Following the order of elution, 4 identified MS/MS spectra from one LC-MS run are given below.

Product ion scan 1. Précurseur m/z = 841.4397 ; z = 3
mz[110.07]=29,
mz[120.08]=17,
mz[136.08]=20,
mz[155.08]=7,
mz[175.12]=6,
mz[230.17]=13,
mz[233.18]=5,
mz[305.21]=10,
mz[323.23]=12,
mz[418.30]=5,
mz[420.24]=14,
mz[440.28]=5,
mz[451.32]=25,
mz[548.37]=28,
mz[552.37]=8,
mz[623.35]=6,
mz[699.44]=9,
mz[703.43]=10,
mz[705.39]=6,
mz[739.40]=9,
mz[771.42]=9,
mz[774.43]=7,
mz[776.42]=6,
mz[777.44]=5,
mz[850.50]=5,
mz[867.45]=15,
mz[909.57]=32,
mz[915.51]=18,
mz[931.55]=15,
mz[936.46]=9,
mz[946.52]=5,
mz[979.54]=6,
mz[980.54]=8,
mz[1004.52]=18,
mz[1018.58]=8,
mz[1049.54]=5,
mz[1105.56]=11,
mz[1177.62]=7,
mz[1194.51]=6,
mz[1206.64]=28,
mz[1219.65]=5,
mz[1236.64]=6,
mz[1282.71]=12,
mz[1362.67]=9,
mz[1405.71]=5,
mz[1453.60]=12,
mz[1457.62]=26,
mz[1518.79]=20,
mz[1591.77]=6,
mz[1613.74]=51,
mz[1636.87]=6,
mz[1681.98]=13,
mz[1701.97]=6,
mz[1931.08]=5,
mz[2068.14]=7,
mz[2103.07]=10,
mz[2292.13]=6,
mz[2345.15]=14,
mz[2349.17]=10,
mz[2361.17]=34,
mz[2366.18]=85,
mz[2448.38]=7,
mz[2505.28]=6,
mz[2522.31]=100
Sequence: [TMTpro]-DINEIDINMNDPLFTK[TMTpro] with a sodium ion in place of a proton (+21.982 Da) (unlocalised), 90%
Precursor neutral mass: 2521.297 Da
Marked peaks:
mz[110.07]=29 [?],
mz[120.08]=17 [imm F],
mz[136.08]=20 [?],
mz[155.08]=7 [?],
mz[175.12]=6 [?],
mz[230.17]=13 [?],
mz[233.18]=5 [?],
mz[305.21]=10 [whole tag],
mz[323.23]=12 [?],
mz[418.30]=5 [?],
mz[420.24]=14 [b1],
mz[440.28]=5 [?],
mz[451.32]=25 [y1],
mz[548.37]=28 [?],
mz[552.37]=8 [y2],
mz[623.35]=6 [?],
mz[699.44]=9 [y3],
mz[703.43]=10 [?],
mz[705.39]=6 [?],
mz[739.40]=9 [?],
mz[771.42]=9 [?],
mz[774.43]=7 [?],
mz[776.42]=6 [b4],
mz[777.44]=5 [?],
mz[850.50]=5 [?],
mz[867.45]=15 [?],
mz[909.57]=32 [y5],
mz[915.51]=18 [?],
mz[931.55]=15 [?],
mz[936.46]=9 [?],
mz[946.52]=5 [?],
mz[979.54]=6 [?],
mz[980.54]=8 [?],
mz[1004.52]=18 [b6],
mz[1018.58]=8 [?],
mz[1049.54]=5 [?],
mz[1105.56]=11 [?],
mz[1177.62]=7 [?],
mz[1194.51]=6 [?],
mz[1206.64]=28 [?],
mz[1219.65]=5 [?],
mz[1236.64]=6 [?],
mz[1282.71]=12 [?],
mz[1362.67]=9 [?],
mz[1405.71]=5 [y9],
mz[1453.60]=12 [?],
mz[1457.62]=26 [?],
mz[1518.79]=20 [y10],
mz[1591.77]=6 [?],
mz[1613.74]=51 [b11],
mz[1636.87]=6 [?],
mz[1681.98]=13 [?],
mz[1701.97]=6 [?],
mz[1931.08]=5 [?],
mz[2068.14]=7 [?],
mz[2103.07]=10 [y15],
mz[2292.13]=6 [?],
mz[2345.15]=14 [?],
mz[2349.17]=10 [?],
mz[2361.17]=34 [?],
mz[2366.18]=85 [?],
mz[2448.38]=7 [?],
mz[2505.28]=6 [?],
mz[2522.31]=100 [p]

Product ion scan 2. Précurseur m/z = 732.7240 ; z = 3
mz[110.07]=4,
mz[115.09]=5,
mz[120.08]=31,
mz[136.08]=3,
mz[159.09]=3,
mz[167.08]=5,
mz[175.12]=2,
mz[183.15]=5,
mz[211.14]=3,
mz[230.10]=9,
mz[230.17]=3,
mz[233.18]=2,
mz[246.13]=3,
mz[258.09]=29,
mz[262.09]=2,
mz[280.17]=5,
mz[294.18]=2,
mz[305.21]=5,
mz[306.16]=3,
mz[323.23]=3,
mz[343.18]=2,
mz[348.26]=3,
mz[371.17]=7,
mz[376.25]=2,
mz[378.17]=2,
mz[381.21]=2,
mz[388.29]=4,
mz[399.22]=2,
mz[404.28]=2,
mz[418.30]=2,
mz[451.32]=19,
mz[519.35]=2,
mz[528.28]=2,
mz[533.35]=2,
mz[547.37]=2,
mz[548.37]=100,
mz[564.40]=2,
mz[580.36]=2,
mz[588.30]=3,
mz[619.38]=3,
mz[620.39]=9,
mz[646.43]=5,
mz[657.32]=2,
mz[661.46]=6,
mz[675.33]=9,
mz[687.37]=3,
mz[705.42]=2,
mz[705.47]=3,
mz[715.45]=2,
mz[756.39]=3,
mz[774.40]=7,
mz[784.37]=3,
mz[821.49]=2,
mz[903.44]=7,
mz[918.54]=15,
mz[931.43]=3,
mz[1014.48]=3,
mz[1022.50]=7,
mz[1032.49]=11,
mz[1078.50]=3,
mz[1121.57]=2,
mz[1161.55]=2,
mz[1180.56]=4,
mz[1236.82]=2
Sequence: SPITFEVEEFVPC[Carbamidomethyl]IPK[TMTpro], 99%
Explained intensity: 74%
Bond coverage: 10 of 15
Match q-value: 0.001
Precursor neutral mass: 2195.150 Da
Marked peaks:
mz[110.07]=4 [?],
mz[115.09]=5 [?],
mz[120.08]=31 [imm F],
mz[136.08]=3 [?],
mz[159.09]=3 [?],
mz[167.08]=5 [b2-18],
mz[175.12]=2 [?],
mz[183.15]=5 [internal PI-28],
mz[211.14]=3 [internal PI],
mz[230.10]=9 [internal PC[Carbamidomethyl]-28],
mz[230.17]=3 [?],
mz[233.18]=2 [?],
mz[246.13]=3 [?],
mz[258.09]=29 [internal PC[Carbamidomethyl]],
mz[262.09]=2 [?],
mz[280.17]=5 [b3-18],
mz[294.18]=2 [?],
mz[305.21]=5 [whole tag],
mz[306.16]=3 [?],
mz[323.23]=3 [?],
mz[343.18]=2 [?],
mz[348.26]=3 [?],
mz[371.17]=7 [internal PC[Carbamidomethyl]I],
mz[376.25]=2 [?],
mz[378.17]=2 [internal TFE],
mz[381.21]=2 [b4-18],
mz[388.29]=4 [?],
mz[399.22]=2 [b4],
mz[404.28]=2 [?],
mz[418.30]=2 [?],
mz[451.32]=19 [y1],
mz[519.35]=2 [?],
mz[528.28]=2 [b5-18],
mz[533.35]=2 [?],
mz[547.37]=2 [?],
mz[548.37]=100 [y2],
mz[564.40]=2 [?],
mz[580.36]=2 [?],
mz[588.30]=3 [internal PITFE],
mz[619.38]=3 [?],
mz[620.39]=9 [?],
mz[646.43]=5 [?],
mz[657.32]=2 [b6-18],
mz[661.46]=6 [y3],
mz[675.33]=9 [b6],
mz[687.37]=3 [internal PITFEV],
mz[705.42]=2 [?],
mz[705.47]=3 [?],
mz[715.45]=2 [?],
mz[756.39]=3 [b7-18],
mz[774.40]=7 [b7],
mz[784.37]=3 [?],
mz[821.49]=2 [y4],
mz[903.44]=7 [b8],
mz[918.54]=15 [y5],
mz[931.43]=3 [?],
mz[1014.48]=3 [b9-18],
mz[1022.50]=7 [?],
mz[1032.49]=11 [b9],
mz[1078.50]=3 [?],
mz[1121.57]=2 [?],
mz[1161.55]=2 [b10-18],
mz[1180.56]=4 [?],
mz[1236.82]=2 [?]

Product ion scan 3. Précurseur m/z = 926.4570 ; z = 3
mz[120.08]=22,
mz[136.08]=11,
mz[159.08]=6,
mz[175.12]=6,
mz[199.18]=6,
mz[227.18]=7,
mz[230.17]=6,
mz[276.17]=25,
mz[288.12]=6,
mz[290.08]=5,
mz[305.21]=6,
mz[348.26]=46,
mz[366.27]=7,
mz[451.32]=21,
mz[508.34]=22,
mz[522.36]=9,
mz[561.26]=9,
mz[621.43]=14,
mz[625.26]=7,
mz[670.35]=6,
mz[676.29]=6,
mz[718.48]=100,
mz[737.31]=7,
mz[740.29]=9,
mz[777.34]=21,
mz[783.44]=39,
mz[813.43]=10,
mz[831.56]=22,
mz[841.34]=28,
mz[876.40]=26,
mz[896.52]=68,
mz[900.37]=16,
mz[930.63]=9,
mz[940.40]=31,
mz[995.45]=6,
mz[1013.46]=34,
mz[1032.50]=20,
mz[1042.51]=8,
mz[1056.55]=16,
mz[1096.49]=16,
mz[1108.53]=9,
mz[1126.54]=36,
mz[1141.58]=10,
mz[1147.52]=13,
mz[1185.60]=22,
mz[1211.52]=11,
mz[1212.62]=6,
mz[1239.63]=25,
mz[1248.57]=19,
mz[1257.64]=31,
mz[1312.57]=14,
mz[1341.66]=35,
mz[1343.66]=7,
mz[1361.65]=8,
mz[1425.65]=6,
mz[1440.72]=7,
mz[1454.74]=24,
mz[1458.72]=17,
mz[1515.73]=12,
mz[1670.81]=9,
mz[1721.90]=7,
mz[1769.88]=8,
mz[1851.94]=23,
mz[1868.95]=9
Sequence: TGEASQYYILLILTDGVVTDM[Oxidation]SDTR, 99%
Explained intensity: 39%
Bond coverage: 17 of 24
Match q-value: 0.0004
Precursor neutral mass: 2776.349 Da
Marked peaks:
mz[120.08]=22 [?],
mz[136.08]=11 [imm Y],
mz[159.08]=6 [b2],
mz[175.12]=6 [y1],
mz[199.18]=6 [?],
mz[227.18]=7 [?],
mz[230.17]=6 [?],
mz[276.17]=25 [y2],
mz[288.12]=6 [b3],
mz[290.08]=5 [?],
mz[305.21]=6 [?],
mz[348.26]=46 [?],
mz[366.27]=7 [?],
mz[451.32]=21 [?],
mz[508.34]=22 [?],
mz[522.36]=9 [?],
mz[561.26]=9 [y5-64],
mz[621.43]=14 [?],
mz[625.26]=7 [y5],
mz[670.35]=6 [?],
mz[676.29]=6 [y6-64],
mz[718.48]=100 [?],
mz[737.31]=7 [b7],
mz[740.29]=9 [y6],
mz[777.34]=21 [y7-64],
mz[783.44]=39 [?],
mz[813.43]=10 [?],
mz[831.56]=22 [?],
mz[841.34]=28 [y7],
mz[876.40]=26 [y8-64],
mz[896.52]=68 [?],
mz[900.37]=16 [b8],
mz[930.63]=9 [?],
mz[940.40]=31 [y8],
mz[995.45]=6 [b9-18],
mz[1013.46]=34 [b9],
mz[1032.50]=20 [y10-64],
mz[1042.51]=8 [?],
mz[1056.55]=16 [?],
mz[1096.49]=16 [y10],
mz[1108.53]=9 [b10-18],
mz[1126.54]=36 [b10],
mz[1141.58]=10 [?],
mz[1147.52]=13 [y11-64],
mz[1185.60]=22 [?],
mz[1211.52]=11 [y11],
mz[1212.62]=6 [?],
mz[1239.63]=25 [b11],
mz[1248.57]=19 [y12-64],
mz[1257.64]=31 [?],
mz[1312.57]=14 [y12],
mz[1341.66]=35 [?],
mz[1343.66]=7 [?],
mz[1361.65]=8 [y13-64],
mz[1425.65]=6 [y13],
mz[1440.72]=7 [?],
mz[1454.74]=24 [?],
mz[1458.72]=17 [?],
mz[1515.73]=12 [?],
mz[1670.81]=9 [?],
mz[1721.90]=7 [?],
mz[1769.88]=8 [?],
mz[1851.94]=23 [?],
mz[1868.95]=9 [?]

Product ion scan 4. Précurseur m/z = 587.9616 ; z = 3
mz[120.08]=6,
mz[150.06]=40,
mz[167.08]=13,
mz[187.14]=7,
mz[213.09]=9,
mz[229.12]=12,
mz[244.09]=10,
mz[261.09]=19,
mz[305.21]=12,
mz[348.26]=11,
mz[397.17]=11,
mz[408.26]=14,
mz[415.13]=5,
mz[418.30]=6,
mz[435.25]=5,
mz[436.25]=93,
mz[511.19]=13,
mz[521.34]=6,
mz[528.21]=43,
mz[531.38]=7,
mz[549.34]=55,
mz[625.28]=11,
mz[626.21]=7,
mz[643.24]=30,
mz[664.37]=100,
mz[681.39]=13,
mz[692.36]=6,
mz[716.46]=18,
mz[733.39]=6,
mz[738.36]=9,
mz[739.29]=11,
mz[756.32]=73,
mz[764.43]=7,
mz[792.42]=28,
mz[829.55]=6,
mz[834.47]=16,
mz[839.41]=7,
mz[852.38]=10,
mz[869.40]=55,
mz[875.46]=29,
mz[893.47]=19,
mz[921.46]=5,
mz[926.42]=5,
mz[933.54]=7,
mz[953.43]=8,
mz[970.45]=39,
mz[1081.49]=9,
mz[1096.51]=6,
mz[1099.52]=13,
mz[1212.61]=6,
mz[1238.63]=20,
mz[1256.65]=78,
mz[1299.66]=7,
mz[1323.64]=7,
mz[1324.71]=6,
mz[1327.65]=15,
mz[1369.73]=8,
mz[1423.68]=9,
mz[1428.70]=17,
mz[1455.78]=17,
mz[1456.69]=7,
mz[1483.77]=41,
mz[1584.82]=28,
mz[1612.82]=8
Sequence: [TMTpro]-MLDQTLLDLNEM, carrying a sodium ion in place of a proton (+21.982 Da) at an undetermined site, 90%
Precursor neutral mass: 1760.863 Da
Marked peaks:
mz[120.08]=6 [?],
mz[150.06]=40 [y1],
mz[167.08]=13 [?],
mz[187.14]=7 [?],
mz[213.09]=9 [?],
mz[229.12]=12 [internal LD],
mz[244.09]=10 [internal DQ],
mz[261.09]=19 [y2-18],
mz[305.21]=12 [whole tag],
mz[348.26]=11 [?],
mz[397.17]=11 [?],
mz[408.26]=14 [a1],
mz[415.13]=5 [?],
mz[418.30]=6 [?],
mz[435.25]=5 [?],
mz[436.25]=93 [b1],
mz[511.19]=13 [?],
mz[521.34]=6 [a2],
mz[528.21]=43 [?],
mz[531.38]=7 [?],
mz[549.34]=55 [b2],
mz[625.28]=11 [?],
mz[626.21]=7 [y5-17],
mz[643.24]=30 [y5],
mz[664.37]=100 [b3],
mz[681.39]=13 [?],
mz[692.36]=6 [?],
mz[716.46]=18 [?],
mz[733.39]=6 [?],
mz[738.36]=9 [?],
mz[739.29]=11 [y6-17],
mz[756.32]=73 [y6],
mz[764.43]=7 [a4],
mz[792.42]=28 [b4],
mz[829.55]=6 [?],
mz[834.47]=16 [?],
mz[839.41]=7 [?],
mz[852.38]=10 [y7-17],
mz[869.40]=55 [y7],
mz[875.46]=29 [b5-18],
mz[893.47]=19 [b5],
mz[921.46]=5 [?],
mz[926.42]=5 [?],
mz[933.54]=7 [?],
mz[953.43]=8 [y8-17],
mz[970.45]=39 [y8],
mz[1081.49]=9 [y9-17],
mz[1096.51]=6 [?],
mz[1099.52]=13 [?],
mz[1212.61]=6 [?],
mz[1238.63]=20 [b8-18],
mz[1256.65]=78 [b8],
mz[1299.66]=7 [?],
mz[1323.64]=7 [?],
mz[1324.71]=6 [?],
mz[1327.65]=15 [?],
mz[1369.73]=8 [b9],
mz[1423.68]=9 [?],
mz[1428.70]=17 [?],
mz[1455.78]=17 [a10],
mz[1456.69]=7 [?],
mz[1483.77]=41 [b10],
mz[1584.82]=28 [a11],
mz[1612.82]=8 [b11]

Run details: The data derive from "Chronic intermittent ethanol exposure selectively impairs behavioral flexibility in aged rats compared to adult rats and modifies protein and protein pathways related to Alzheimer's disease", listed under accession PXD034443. Sample source (organism): Rattus norvegicus. For digestion, trypsin was used. The mass spectrometer used for acquisition was Q Exactive HF.